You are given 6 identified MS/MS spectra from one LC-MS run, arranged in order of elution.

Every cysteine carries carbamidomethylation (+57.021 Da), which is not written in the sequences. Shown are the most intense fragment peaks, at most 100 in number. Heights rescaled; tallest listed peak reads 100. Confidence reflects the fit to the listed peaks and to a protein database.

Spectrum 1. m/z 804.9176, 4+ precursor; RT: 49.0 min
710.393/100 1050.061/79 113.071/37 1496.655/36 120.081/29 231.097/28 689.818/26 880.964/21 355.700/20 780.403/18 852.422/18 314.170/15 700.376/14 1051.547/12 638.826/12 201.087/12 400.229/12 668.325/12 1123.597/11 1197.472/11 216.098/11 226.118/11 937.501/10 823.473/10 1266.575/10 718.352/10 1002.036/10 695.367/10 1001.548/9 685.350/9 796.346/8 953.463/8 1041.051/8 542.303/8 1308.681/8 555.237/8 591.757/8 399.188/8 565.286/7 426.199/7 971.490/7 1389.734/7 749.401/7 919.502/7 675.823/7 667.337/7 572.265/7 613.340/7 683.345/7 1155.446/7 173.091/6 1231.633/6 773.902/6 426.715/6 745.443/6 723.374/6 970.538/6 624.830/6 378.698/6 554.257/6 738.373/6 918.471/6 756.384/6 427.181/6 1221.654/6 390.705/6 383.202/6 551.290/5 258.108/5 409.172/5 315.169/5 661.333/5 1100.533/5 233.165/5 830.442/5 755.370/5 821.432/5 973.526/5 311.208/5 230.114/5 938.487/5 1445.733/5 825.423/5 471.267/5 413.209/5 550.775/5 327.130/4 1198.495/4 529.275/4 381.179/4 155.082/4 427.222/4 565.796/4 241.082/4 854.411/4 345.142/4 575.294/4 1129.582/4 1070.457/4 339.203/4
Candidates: {"QESVQLASQFPGAITLTHSGGHFIPAAAPQR": "99%"}
Interpreted peaks: immonium F at 120.081; int(PG) at 155.082; int(SQ) at 216.098; int(PQ) at 226.118; a2 at 230.114; b2-NH3 at 241.082; b2 at 258.108; b3-H2O at 327.130; int(PGAI) at 339.203; b3 at 345.142; y7^2 at 355.700; y3-NH3 at 383.202; y3 at 400.229; b4-H2O at 426.199; b4-NH3 at 427.181; y4 at 471.267; y5 at 542.303; b5-H2O at 554.257; b5-NH3 at 555.237; b5 at 572.265; y6 at 613.340; b6-H2O at 667.337; b6-NH3 at 668.325; b6 at 685.350; y21^3 at 700.376; y7 at 710.393; y14^2 at 723.374; b7-H2O at 738.373; y22^3 at 749.401; b7 at 756.384; y15^2 at 773.902; y16-H2O^2 at 821.432; y8 at 823.473; y16^2 at 830.442; y17^2 at 880.964; y18^2 at 937.501; b9-H2O at 953.463; y9 at 970.538; b9 at 971.490; y20^2 at 1001.548; y21-H2O^2 at 1041.051; y21^2 at 1050.061; b10-H2O at 1100.533; y22^2 at 1123.597; y12 at 1221.654; y13 at 1308.681; y14 at 1445.733

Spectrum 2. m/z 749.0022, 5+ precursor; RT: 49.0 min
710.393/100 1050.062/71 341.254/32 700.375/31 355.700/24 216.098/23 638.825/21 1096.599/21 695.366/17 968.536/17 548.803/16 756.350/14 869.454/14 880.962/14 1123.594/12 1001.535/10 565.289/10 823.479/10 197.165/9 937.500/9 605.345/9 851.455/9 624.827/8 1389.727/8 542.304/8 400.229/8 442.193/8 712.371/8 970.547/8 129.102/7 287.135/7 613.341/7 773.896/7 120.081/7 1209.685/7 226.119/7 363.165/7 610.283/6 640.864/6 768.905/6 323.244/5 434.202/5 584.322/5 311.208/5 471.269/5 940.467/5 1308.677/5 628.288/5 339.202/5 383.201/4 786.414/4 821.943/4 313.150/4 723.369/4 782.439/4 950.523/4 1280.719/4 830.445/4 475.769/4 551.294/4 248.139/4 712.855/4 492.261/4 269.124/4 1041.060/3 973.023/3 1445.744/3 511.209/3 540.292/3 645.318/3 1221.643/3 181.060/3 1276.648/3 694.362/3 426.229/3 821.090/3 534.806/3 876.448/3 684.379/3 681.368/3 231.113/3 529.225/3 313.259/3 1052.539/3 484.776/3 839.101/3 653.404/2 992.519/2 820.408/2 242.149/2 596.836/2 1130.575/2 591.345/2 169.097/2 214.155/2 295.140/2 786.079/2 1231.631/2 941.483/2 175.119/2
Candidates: {"KVIPSQESVQLASQFPGAITLTHSGGHFIPAAAPQR": "99%"}
Interpreted peaks: immonium F at 120.081; int(PA) at 169.097; y1 at 175.119; int(QL-CO) at 214.155; int(SQ) at 216.098; int(PQ) at 226.119; int(QL) at 242.149; int(ASQ-H2O) at 269.124; int(ASQ) at 287.135; int(PSQ-H2O) at 295.140; int(PSQ) at 313.150; a3 at 313.259; b3-H2O at 323.244; int(PGAI) at 339.202; b3 at 341.254; y7^2 at 355.700; int(SQF) at 363.165; y3-NH3 at 383.201; y3 at 400.229; b8-H2O^2 at 426.229; int(ASQF) at 434.202; int(PSQE) at 442.193; y4 at 471.269; b9-H2O^2 at 475.769; b9^2 at 484.776; int(PSQES) at 529.225; b10-NH3^2 at 540.292; y5 at 542.304; b10^2 at 548.803; b11-NH3^2 at 596.836; b11^2 at 605.345; y6 at 613.341; int(PSQESV) at 628.288; b12^2 at 640.864; b13^2 at 684.379; y21^3 at 700.375; y7 at 710.393; y14^2 at 723.369; y15^2 at 773.896; b7 at 782.439; y24^3 at 821.090; b15^2 at 821.943; y8 at 823.479; y16^2 at 830.445; b8-H2O at 851.455; y17^2 at 880.962; y18^2 at 937.500; b9-H2O at 950.523; b9 at 968.536; y9 at 970.547; y19^2 at 973.023; y20-H2O^2 at 992.519; y20^2 at 1001.535; y21-H2O^2 at 1041.060; y21^2 at 1050.062; b10 at 1096.599; y22^2 at 1123.594; b11 at 1209.685; y12 at 1221.643; b12 at 1280.719; y13 at 1308.677; y14 at 1445.744

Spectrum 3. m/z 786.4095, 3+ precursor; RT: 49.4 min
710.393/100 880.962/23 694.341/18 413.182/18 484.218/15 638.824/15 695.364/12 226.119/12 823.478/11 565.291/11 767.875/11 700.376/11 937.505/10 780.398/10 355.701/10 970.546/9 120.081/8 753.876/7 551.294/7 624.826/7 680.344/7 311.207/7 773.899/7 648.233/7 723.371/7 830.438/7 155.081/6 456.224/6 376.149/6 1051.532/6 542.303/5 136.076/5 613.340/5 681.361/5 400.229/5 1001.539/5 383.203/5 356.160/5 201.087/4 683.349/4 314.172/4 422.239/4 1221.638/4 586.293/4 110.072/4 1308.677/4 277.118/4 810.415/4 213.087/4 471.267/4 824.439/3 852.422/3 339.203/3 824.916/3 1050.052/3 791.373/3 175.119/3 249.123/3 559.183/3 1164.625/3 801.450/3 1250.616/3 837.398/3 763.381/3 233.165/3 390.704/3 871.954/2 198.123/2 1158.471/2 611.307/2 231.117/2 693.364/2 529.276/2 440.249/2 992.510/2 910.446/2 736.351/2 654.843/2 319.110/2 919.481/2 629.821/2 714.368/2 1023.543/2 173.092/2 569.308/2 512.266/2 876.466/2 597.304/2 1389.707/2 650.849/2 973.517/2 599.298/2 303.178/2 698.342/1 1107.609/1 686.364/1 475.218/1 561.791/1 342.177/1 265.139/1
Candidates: {"(pyro)-QFPGAITLTHSGGHFIPAAAPQR": "99%"}
Interpreted peaks: immonium H at 110.072; immonium F at 120.081; int(PG) at 155.081; y1 at 175.119; int(PQ-CO) at 198.123; int(PQ) at 226.119; y2 at 303.178; int(PGAI) at 339.203; y7^2 at 355.701; b3 at 356.160; y3-NH3 at 383.203; y3 at 400.229; b4 at 413.182; int(PGAIT) at 440.249; a5 at 456.224; y4 at 471.267; b5 at 484.218; y5 at 542.303; a6 at 569.308; b6 at 597.304; y6 at 613.340; y13^2 at 654.843; b7-H2O at 680.344; y7-NH3 at 693.364; b14^2 at 694.341; y21^3 at 700.376; y7 at 710.393; y14-H2O^2 at 714.368; y14^2 at 723.371; b15^2 at 767.875; y15^2 at 773.899; prec-H2O^3 at 780.398; y8 at 823.478; y16^2 at 830.438; y17-H2O^2 at 871.954; y17^2 at 880.962; y18^2 at 937.505; y9 at 970.546; y20^2 at 1001.539; y21^2 at 1050.052; y10 at 1107.609; y11 at 1164.625; y12 at 1221.638; b13 at 1250.616; y13 at 1308.677

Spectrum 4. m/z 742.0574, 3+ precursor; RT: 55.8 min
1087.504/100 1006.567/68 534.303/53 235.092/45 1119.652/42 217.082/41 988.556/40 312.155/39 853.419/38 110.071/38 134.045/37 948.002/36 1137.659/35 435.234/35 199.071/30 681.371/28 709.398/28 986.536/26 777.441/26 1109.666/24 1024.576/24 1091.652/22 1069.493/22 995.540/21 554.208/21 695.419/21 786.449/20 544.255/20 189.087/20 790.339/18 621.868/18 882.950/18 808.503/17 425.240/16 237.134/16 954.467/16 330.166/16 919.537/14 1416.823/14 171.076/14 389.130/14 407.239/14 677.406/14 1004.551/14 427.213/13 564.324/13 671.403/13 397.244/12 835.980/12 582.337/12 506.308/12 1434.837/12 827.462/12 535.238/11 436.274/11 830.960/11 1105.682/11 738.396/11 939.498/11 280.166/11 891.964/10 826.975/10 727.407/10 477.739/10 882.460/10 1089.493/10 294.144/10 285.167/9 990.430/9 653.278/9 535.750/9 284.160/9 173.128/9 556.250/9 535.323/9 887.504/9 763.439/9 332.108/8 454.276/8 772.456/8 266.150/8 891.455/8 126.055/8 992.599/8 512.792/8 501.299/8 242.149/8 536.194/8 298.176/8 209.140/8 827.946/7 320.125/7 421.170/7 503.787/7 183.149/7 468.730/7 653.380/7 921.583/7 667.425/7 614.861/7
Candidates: {"ESILQRPLSLPSLHVFGDTD": "99%"}
Interpreted peaks: immonium H at 110.071; y1 at 134.045; a2 at 189.087; b2-H2O at 199.071; int(HV-CO) at 209.140; b2 at 217.082; y2 at 235.092; int(HV) at 237.134; int(LQ) at 242.149; int(PLS-H2O) at 280.166; int(QR) at 285.167; int(PLS) at 298.176; b3-H2O at 312.155; int(FGD) at 320.125; b3 at 330.166; y3-H2O at 332.108; y4-H2O at 389.130; int(FGDT) at 421.170; b4-H2O at 425.240; int(PSLH) at 435.234; int(RPLS) at 454.276; b9-H2O^2 at 503.787; b9^2 at 512.792; int(PSLHV) at 534.303; y5-H2O at 536.194; y10^2 at 544.255; y5 at 554.208; y6 at 653.278; int(PSLHVF) at 681.371; b6-H2O at 709.398; b6 at 727.407; b14-H2O^2 at 777.441; b14^2 at 786.449; y7 at 790.339; b15-H2O^2 at 826.975; b15-NH3^2 at 827.462; b15^2 at 835.980; y16-H2O^2 at 882.460; y16-NH3^2 at 882.950; y16^2 at 891.455; y16^2 M+1 at 891.964; b8-H2O at 919.537; y17-NH3^2 at 939.498; y17^2 at 948.002; b18-H2O^2 at 986.536; b18^2 at 995.540; y18^2 at 1004.551; b9-H2O at 1006.567; b9 at 1024.576; y10-H2O at 1069.493; y10 at 1087.504; a10 at 1109.666; b10-H2O at 1119.652; b10 at 1137.659; b13-H2O at 1416.823; b13 at 1434.837

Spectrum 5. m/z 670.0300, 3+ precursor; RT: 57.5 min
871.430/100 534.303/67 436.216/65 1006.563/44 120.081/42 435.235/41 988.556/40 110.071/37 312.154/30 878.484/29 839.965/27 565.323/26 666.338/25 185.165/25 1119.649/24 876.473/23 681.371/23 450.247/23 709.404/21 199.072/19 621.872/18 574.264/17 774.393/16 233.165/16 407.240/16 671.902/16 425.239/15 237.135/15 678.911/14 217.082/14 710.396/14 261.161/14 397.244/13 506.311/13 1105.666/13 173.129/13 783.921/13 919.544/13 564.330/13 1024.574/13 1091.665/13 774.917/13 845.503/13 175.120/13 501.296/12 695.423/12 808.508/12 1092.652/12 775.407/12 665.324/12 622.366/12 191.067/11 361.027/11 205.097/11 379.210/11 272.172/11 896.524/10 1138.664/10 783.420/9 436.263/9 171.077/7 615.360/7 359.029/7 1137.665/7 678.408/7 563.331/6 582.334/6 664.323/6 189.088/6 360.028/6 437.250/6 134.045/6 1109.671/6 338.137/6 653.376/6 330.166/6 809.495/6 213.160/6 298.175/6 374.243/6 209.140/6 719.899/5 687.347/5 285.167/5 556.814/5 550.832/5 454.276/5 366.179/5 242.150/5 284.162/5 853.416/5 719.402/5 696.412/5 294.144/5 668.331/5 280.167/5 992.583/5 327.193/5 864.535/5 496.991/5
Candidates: {"ESILQRPLSLPSLHVFGD": "99%"}
Interpreted peaks: immonium H at 110.071; immonium F at 120.081; y1 at 134.045; a2 at 189.088; y2 at 191.067; b2-H2O at 199.072; int(FG) at 205.097; int(HV-CO) at 209.140; b2 at 217.082; int(HV) at 237.135; int(LQ) at 242.150; int(PLS-H2O) at 280.167; int(QR) at 285.167; int(PLS) at 298.175; b3-H2O at 312.154; b3 at 330.166; y3 at 338.137; b4-H2O at 425.239; int(PSLH) at 435.235; y8^2 at 436.216; int(SLHV) at 437.250; int(RPLS) at 454.276; int(PSLHV) at 534.303; y5 at 574.264; int(PSLHVF) at 681.371; y6 at 687.347; b6-H2O at 709.404; b6-NH3 at 710.396; y13^2 at 719.402; y13^2 M+1 at 719.899; y7 at 774.393; y14-NH3^2 at 774.917; y14^2 at 783.420; y14^2 M+1 at 783.921; y15^2 at 839.965; y8-H2O at 853.416; y8 at 871.430; y16^2 at 896.524; b8-H2O at 919.544; b9-H2O at 1006.563; b9 at 1024.574; a10 at 1109.671; b10-H2O at 1119.649; b10 at 1137.665

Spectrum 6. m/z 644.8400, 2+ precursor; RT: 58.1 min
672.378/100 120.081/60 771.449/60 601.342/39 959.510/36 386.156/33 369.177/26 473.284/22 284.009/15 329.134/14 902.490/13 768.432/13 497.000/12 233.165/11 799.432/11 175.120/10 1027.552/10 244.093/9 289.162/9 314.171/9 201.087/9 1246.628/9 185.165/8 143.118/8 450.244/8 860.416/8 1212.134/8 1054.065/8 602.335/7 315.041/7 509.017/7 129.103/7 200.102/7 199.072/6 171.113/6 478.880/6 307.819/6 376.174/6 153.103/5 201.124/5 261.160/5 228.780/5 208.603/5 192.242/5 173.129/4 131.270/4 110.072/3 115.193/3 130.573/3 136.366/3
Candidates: {"ESLGMVAQALNR": "99%"}
Interpreted peaks: int(LG-CO) at 143.118; int(LG) at 171.113; int(SL-CO) at 173.129; y1 at 175.120; b2-H2O at 199.072; int(AQ) at 200.102; int(SL) at 201.124; y2 at 289.162; b4-H2O at 369.177; y4 at 473.284; y5 at 601.342; y6 at 672.378; y7 at 771.449; y8 at 902.490; y9 at 959.510

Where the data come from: Biological source: Homo sapiens. How were the ions fragmented? By HCD.